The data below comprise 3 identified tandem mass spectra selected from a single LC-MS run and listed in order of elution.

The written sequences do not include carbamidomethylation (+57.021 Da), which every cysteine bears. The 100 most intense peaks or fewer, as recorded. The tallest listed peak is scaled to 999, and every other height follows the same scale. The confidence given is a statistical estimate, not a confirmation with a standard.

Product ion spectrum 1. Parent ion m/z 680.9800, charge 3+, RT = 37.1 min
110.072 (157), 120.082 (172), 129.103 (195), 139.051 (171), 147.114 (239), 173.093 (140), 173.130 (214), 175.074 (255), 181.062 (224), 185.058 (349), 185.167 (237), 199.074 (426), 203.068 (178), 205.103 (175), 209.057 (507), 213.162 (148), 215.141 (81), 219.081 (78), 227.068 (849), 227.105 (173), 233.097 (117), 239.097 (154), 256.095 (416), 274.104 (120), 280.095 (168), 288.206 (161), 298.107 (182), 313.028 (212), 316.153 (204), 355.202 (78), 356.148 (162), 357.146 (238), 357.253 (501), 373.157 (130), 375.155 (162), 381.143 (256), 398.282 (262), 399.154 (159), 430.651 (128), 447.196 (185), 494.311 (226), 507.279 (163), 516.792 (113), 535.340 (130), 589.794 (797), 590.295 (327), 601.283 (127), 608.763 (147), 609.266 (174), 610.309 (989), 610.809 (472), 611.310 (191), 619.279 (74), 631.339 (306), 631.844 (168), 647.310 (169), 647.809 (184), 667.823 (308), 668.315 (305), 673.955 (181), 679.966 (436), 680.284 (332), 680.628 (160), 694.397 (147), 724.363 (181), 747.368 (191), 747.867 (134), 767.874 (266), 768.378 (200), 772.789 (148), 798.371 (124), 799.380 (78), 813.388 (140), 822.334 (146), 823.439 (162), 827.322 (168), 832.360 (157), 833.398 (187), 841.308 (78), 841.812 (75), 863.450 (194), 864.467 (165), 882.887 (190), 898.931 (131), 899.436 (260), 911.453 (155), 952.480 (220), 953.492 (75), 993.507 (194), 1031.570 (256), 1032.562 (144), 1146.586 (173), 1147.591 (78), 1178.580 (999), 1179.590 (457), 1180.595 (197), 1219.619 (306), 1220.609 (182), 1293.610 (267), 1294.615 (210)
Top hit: [Acetyl]-DSATMSLDPEEEAEHPIK
ID confidence: 99%
Fragment annotation: 147.114 -> y(1) +K | 357.253 -> y(3) +PI | 494.311 -> y(4) +H | 694.397 -> y(6) +AE | 823.439 -> y(7) +E | 952.480 -> y(8) +E | 1178.580 -> y(10) +PE | 589.794 -> y(10)++ | 1293.610 -> y(11) +D | 647.310 -> y(11)++ | 747.368 -> y(13)++ +SL | 898.931 -> y(16)++ +ATM | 129.103 -> y(1)-H2O | 227.068 -> b(2)-H2O | 298.107 -> b(3)-H2O | 399.154 -> b(4)-H2O | 316.153 -> internal SLD | 356.148 -> internal PEE | 447.196 -> internal MSLD | 110.072 -> imm(H) | 590.295 -> y(10)++ iso1 | 647.809 -> y(11)++ iso1 | 747.867 -> y(13)++ iso1 | 899.436 -> y(16)++ iso1 | 953.492 -> y(8) iso1 | 1179.590 -> y(10) iso1 | 1180.595 -> y(10) iso2 | 1294.615 -> y(11) iso1

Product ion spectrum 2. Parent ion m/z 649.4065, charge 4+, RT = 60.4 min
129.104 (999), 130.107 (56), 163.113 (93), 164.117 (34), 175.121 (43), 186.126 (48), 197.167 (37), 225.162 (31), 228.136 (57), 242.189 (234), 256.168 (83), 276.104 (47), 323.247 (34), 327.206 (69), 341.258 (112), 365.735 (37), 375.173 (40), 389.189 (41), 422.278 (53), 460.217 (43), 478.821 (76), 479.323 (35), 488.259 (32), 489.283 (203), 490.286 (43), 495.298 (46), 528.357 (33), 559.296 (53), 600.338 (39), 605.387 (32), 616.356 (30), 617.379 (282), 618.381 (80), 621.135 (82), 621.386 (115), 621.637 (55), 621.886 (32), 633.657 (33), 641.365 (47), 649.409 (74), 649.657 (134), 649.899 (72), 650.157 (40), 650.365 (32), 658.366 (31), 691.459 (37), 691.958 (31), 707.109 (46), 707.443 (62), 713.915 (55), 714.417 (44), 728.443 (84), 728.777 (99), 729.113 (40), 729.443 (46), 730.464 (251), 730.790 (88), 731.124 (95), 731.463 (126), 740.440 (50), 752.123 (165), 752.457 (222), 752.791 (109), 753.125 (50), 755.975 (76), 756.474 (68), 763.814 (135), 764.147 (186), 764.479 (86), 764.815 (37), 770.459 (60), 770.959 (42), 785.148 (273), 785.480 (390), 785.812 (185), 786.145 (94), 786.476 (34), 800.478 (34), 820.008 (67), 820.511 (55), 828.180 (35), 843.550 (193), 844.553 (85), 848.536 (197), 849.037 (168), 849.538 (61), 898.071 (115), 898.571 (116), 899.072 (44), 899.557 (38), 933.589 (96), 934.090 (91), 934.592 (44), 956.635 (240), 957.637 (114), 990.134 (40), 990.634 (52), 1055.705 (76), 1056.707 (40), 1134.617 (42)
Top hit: LKVAGM[Oxidation]LAVGKEVNLVLLLKNLSR
ID confidence: 99%
Fragment annotation: 175.121 -> y(1) +R | 489.283 -> y(4) +NLS | 617.379 -> y(5) +K | 730.464 -> y(6) +L | 365.735 -> y(6)++ | 843.550 -> y(7) +L | 422.278 -> y(7)++ | 956.635 -> y(8) +L | 478.821 -> y(8)++ | 1055.705 -> y(9) +V | 528.357 -> y(9)++ | 691.459 -> y(12)++ +VNL | 755.975 -> y(13)++ +E | 848.536 -> y(15)++ +GK | 898.071 -> y(16)++ +V | 933.589 -> y(17)++ +A | 990.134 -> y(18)++ +L | 728.443 -> y(20)+++ +GM[Oxidation] | 752.123 -> y(21)+++ +A | 785.148 -> y(22)+++ +V | 621.135 -> y(23)++++ +K | 242.189 -> b(2) +LK | 341.258 -> b(3) +V | 616.356 -> b(6) +AGM[Oxidation] | 800.478 -> b(8) +LA | 713.915 -> b(14)++ | 770.459 -> b(15)++ +L | 225.162 -> b(2)-NH3 | 323.247 -> b(3)-H2O | 649.409 -> precursor++++ | 186.126 -> internal GK | 228.136 -> internal NL | 276.104 -> internal AGM[Oxidation] | 327.206 -> internal VNL | 375.173 -> internal VAGM[Oxidation] | 389.189 -> internal AGM[Oxidation]L | 479.323 -> y(8)++ iso1 | 490.286 -> y(4) iso1 | 618.381 -> y(5) iso1 | 621.386 -> y(23)++++ iso1 | 621.637 -> y(23)++++ iso2 | 621.886 -> y(23)++++ iso3 | 649.657 -> precursor++++ iso1 | 691.958 -> y(12)++ iso1 | 714.417 -> b(14)++ iso1 | 728.777 -> y(20)+++ iso1 | 729.113 -> y(20)+++ iso2 | 729.443 -> y(20)+++ iso3 | 731.463 -> y(6) iso1 | 752.457 -> y(21)+++ iso1 | 752.791 -> y(21)+++ iso2 | 753.125 -> y(21)+++ iso3 | 756.474 -> y(13)++ iso1 | 770.959 -> b(15)++ iso1 | 785.480 -> y(22)+++ iso1 | 785.812 -> y(22)+++ iso2 | 786.145 -> y(22)+++ iso3 | 844.553 -> y(7) iso1 | 849.037 -> y(15)++ iso1 | 849.538 -> y(15)++ iso2 | 898.571 -> y(16)++ iso1 | 899.072 -> y(16)++ iso2 | 934.090 -> y(17)++ iso1 | 934.592 -> y(17)++ iso2 | 957.637 -> y(8) iso1 | 990.634 -> y(18)++ iso1 | 1056.707 -> y(9) iso1

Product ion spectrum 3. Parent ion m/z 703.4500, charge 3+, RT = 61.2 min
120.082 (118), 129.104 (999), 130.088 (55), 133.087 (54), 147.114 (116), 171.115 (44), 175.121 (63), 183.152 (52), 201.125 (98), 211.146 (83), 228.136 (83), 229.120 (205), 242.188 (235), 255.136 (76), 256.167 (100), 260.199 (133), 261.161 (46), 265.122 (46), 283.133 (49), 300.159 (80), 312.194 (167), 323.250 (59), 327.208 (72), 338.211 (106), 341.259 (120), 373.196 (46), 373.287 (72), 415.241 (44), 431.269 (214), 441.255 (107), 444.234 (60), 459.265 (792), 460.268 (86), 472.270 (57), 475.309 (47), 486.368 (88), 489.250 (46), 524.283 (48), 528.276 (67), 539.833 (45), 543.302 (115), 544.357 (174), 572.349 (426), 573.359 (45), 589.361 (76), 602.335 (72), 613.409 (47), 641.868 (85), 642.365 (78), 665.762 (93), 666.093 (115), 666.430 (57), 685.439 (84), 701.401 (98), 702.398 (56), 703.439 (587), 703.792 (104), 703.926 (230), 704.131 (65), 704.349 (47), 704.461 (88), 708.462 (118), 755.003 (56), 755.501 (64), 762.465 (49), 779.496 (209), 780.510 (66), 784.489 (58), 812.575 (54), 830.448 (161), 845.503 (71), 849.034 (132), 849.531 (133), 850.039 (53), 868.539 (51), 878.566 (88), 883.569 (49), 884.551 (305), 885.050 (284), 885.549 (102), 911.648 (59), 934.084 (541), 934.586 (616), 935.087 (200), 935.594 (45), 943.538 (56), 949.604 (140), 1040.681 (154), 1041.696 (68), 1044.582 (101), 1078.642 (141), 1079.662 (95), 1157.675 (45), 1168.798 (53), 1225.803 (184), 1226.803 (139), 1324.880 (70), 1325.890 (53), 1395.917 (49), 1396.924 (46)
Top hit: LKVAGMLAVGKEVNLVLLLK
ID confidence: 99%
Fragment annotation: 147.114 -> y(1) +K | 260.199 -> y(2) +L | 373.287 -> y(3) +L | 486.368 -> y(4) +L | 812.575 -> y(7) +NLV | 911.648 -> y(8) +V | 1040.681 -> y(9) +E | 1168.798 -> y(10) +K | 1225.803 -> y(11) +G | 613.409 -> y(11)++ | 1324.880 -> y(12) +V | 1395.917 -> y(13) +A | 755.003 -> y(14)++ +L | 849.034 -> y(16)++ +GM | 884.551 -> y(17)++ +A | 934.084 -> y(18)++ +V | 665.762 -> y(19)+++ +K | 242.188 -> b(2) +LK | 341.259 -> b(3) +V | 784.489 -> b(8) | 883.569 -> b(9) +V | 762.465 -> b(15)++ | 868.539 -> b(17)++ +VL | 129.104 -> y(1)-H2O | 130.088 -> y(1)-NH3 | 323.250 -> b(3)-H2O | 228.136 -> internal VAG | 327.208 -> internal VNL | 373.196 -> internal AGML | 415.241 -> internal MLAV | 666.093 -> y(19)+++ iso1 | 666.430 -> y(19)+++ iso2 | 755.501 -> y(14)++ iso1 | 849.531 -> y(16)++ iso1 | 850.039 -> y(16)++ iso2 | 885.050 -> y(17)++ iso1 | 885.549 -> y(17)++ iso2 | 934.586 -> y(18)++ iso1 | 935.087 -> y(18)++ iso2 | 935.594 -> y(18)++ iso3 | 1226.803 -> y(11) iso1 | 1325.890 -> y(12) iso1 | 1396.924 -> y(13) iso1

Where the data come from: This one is from Homo sapiens. enzyme=trypsin. How were the ions fragmented? By HCD.